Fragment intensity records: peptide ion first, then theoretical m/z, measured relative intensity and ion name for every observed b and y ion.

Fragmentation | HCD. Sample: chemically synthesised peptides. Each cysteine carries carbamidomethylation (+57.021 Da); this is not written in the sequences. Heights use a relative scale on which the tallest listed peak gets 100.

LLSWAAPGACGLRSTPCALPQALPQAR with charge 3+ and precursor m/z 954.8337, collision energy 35
175.119|46.3 (y1); 227.175|43.3 (b2); 236.137|2.5 (y4(2+)); 246.156|5.9 (y2); 314.207|19.3 (b3); 440.754|8.1 (y8(2+));
471.267|60.7 (y4); 571.324|2.2 (b5); 584.352|13.4 (y5); 655.389|19.0 (y6); 771.398|3.3 (b15(2+)); 783.447|10.9 (y7);
833.446|3.4 (y15(2+)); 880.500|92.9 (y8); 918.499|4.2 (y17(2+)); 993.584|8.2 (y9); 998.514|4.5 (y18(2+)); 1034.033|3.6 (y19(2+));
1062.544|6.3 (y20(2+)); 1064.621|5.3 (y10); 1111.070|100.0 (y21(2+)); 1146.589|30.4 (y22(2+)); 1182.107|24.7 (y23(2+)); 1224.652|2.5 (y11);
1275.147|4.4 (y24(2+)); 1318.663|9.3 (y25(2+)); 1321.704|29.9 (y12); 1344.691|3.1 (b26(2+)); 1422.752|4.6 (y13); 1509.784|8.7 (y14)

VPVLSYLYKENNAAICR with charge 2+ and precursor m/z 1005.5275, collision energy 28
175.119|13.5 (y1); 197.128|39.3 (b2); 296.197|28.1 (b3); 335.150|23.3 (y2); 409.281|23.2 (b4); 448.234|17.0 (y3);
496.313|20.7 (b5); 519.271|14.2 (y4); 590.308|6.2 (y5); 619.801|4.6 (y10(2+)); 659.376|16.4 (b6); 704.351|6.6 (y6);
757.875|8.1 (y12(2+)); 772.460|40.4 (b7); 801.391|28.8 (y13(2+)); 818.394|30.7 (y7); 857.933|53.1 (y14(2+)); 907.467|15.0 (y15(2+));
935.524|22.8 (b8); 947.436|89.6 (y8); 955.993|86.2 (y16(2+)); 1063.619|8.3 (b9); 1075.531|73.1 (y9); 1192.661|5.3 (b10);
1238.595|100.0 (y10); 1306.704|5.5 (b11); 1351.679|51.3 (y11); 1420.747|6.2 (b12); 1514.742|23.5 (y12); 1601.774|19.9 (y13)

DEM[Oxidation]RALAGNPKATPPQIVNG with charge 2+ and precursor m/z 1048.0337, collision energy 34
190.082|3.3 (y2); 245.077|2.5 (b2); 548.213|3.6 (b4); 619.250|3.3 (b5); 627.346|9.3 (y6); 635.814|2.9 (b12(2+));
686.338|4.4 (b13(2+)); 724.399|100.0 (y7); 732.334|5.7 (b6); 803.372|5.7 (b7); 825.446|5.2 (y8); 847.420|5.0 (b16(2+));
860.393|4.2 (b8); 903.962|5.9 (b17(2+)); 953.496|6.0 (b18(2+)); 974.436|20.8 (b9); 1010.518|2.6 (b19(2+)); 1121.631|4.3 (y11);
1199.584|4.1 (b11); 1270.621|5.2 (b12); 1371.669|8.6 (b13)